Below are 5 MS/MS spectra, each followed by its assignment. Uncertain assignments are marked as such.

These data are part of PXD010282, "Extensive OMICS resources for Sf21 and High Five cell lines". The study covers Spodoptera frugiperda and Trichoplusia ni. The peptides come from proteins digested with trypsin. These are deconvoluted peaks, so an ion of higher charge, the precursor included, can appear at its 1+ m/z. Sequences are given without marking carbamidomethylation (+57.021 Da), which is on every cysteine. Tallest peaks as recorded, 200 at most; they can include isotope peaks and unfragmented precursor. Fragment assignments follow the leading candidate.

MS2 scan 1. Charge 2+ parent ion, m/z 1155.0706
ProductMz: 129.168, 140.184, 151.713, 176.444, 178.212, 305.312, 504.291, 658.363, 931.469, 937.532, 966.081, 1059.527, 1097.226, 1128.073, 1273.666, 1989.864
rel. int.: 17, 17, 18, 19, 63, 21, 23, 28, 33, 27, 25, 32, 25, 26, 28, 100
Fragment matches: 658.363 (y7) | 931.469 (y9 +CL) | 1059.527 (y10 +Q) | 1273.666 (y12 +TL)
Sequence: ESNPFGQLYTLQCLGNVVGGR 60%

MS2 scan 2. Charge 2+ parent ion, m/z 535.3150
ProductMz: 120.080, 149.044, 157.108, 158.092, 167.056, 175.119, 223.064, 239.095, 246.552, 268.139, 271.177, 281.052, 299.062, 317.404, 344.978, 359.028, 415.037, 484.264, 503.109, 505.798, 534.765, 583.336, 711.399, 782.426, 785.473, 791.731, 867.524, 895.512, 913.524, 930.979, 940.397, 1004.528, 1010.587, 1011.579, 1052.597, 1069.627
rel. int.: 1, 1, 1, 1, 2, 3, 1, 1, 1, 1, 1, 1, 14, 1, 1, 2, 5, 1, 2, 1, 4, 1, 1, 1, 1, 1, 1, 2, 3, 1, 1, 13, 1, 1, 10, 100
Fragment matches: 175.119 (y1 +R) | 913.524 (y9) | 484.264 (b5) | 583.336 (b6 +V) | 782.426 (b8 +QA) | 895.512 (b9 +L) | 157.108 (y1-H2O) | 158.092 (y1-NH3) | 271.177 (y2-NH3) | 268.139 (b2-NH3) | 1069.627 (parent)
Sequence: RQGAAVQALR 90%

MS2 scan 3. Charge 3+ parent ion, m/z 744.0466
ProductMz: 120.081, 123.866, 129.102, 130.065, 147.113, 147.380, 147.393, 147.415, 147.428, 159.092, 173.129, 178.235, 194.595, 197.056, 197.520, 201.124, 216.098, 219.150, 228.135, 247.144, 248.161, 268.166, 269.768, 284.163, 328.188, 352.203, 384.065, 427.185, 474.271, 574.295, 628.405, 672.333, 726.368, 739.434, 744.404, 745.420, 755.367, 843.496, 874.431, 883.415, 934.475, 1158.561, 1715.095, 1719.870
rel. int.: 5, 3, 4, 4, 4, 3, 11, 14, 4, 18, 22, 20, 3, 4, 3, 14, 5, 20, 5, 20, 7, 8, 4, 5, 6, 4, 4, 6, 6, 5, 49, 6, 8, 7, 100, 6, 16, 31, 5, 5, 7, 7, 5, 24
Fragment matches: 147.113 (y1 +K) | 248.161 (y2 +T) | 628.405 (y6) | 843.496 (y8 +SQ) | 247.144 (b2 +VF) | 474.271 (b4 +VQ) | 129.102 (y1-H2O) | 739.434 (y7-NH3) | 219.150 (a2) | 216.098 (internal SQ) | 228.135 (internal VQ) | 268.166 (internal PAV) | 120.081 (immonium F) | 159.092 (immonium W)
Sequence: VFVQGQQNADNWSQPAVITK 90%

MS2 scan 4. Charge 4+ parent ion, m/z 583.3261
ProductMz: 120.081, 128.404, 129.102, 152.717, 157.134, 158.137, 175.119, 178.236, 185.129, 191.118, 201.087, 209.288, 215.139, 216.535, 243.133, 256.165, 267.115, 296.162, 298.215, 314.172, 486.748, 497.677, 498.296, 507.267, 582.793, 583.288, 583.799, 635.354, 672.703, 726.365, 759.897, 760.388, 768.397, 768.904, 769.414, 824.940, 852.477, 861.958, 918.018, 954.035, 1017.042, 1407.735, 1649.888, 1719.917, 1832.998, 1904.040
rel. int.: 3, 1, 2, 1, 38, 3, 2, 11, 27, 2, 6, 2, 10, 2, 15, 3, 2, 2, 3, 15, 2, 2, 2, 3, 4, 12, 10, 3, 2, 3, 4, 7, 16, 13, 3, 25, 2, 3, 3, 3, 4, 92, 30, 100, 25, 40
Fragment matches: 175.119 (y1 +R) | 1407.735 (y12) | 768.397 (y13(2+) +Q) | 824.940 (y14(2+) +L) | 1719.917 (y15 +A) | 1832.998 (y16 +I) | 1904.040 (y17 +A) | 635.354 (y17(3+)) | 1017.042 (y18(2+) +E) | 185.129 (b2 +AI) | 298.215 (b3 +L) | 498.296 (b5 +EA) | 759.897 (y13-NH3(2+)) | 157.134 (a2) | 201.087 (internal EA) | 215.139 (internal LE-CO) | 243.133 (internal LE) | 256.165 (internal AIA) | 296.162 (internal LEA-H2O) | 314.172 (internal LEA) | 158.137 (a2 iso1) | 768.904 (y13(2+) iso1)
Sequence: AILEAIALQPHERDEIIATAR 90%

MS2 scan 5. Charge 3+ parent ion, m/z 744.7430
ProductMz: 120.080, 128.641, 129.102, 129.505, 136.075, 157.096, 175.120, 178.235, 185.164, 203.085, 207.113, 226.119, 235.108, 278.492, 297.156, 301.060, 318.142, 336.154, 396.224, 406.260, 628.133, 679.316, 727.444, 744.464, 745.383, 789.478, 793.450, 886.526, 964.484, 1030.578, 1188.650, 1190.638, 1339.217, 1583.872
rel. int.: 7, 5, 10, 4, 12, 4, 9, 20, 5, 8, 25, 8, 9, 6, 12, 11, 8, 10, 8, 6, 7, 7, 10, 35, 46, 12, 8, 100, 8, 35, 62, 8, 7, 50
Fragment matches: 175.120 (y1 +R) | 789.478 (y7) | 886.526 (y8 +P) | 1030.578 (y10 +GS) | 1188.650 (y12 +SA) | 1583.872 (y17) | 235.108 (b2 +AY) | 336.154 (b3 +T) | 318.142 (b3-H2O) | 207.113 (a2) | 226.119 (internal PGA) | 297.156 (internal PGAA) | 396.224 (internal PGAAV) | 136.075 (immonium Y)
Sequence: AYTLSLPGAAVSAGSPPAPVLHR 90%